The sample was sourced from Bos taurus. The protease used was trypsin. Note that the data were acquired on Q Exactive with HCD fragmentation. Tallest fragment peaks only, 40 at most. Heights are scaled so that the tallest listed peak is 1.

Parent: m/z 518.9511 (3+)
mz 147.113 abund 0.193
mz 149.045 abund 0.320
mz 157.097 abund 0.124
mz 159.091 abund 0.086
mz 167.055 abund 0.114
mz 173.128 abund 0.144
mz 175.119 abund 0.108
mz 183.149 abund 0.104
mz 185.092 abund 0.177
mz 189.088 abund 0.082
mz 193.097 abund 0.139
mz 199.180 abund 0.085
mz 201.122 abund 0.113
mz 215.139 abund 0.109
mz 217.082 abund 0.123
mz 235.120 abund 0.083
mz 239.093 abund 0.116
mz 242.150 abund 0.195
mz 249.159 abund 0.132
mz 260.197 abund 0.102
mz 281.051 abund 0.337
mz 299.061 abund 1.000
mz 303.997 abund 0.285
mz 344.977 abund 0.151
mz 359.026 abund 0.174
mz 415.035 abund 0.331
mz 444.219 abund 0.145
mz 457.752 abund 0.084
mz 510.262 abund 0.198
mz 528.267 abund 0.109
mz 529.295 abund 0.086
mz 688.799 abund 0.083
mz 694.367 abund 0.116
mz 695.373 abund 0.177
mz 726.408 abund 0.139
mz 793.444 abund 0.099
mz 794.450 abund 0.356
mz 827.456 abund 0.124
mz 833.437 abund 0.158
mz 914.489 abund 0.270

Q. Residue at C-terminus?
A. Lysine, written K.

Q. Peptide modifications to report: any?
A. None.

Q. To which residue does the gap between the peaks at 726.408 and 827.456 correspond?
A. Gap: 101.048 | Match: threonine (T) | Residue mass: 101.048

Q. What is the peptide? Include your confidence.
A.
1. PSIETLSTDLHTIK, secure, 99%

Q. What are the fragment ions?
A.
- y1, 147.113
- a2, 157.097
- b2, 185.092
- y2, 260.197
- y8^2, 457.752
- b5-18, 510.262
- b5, 528.267
- y6, 726.408
- y7, 827.456
- y8, 914.489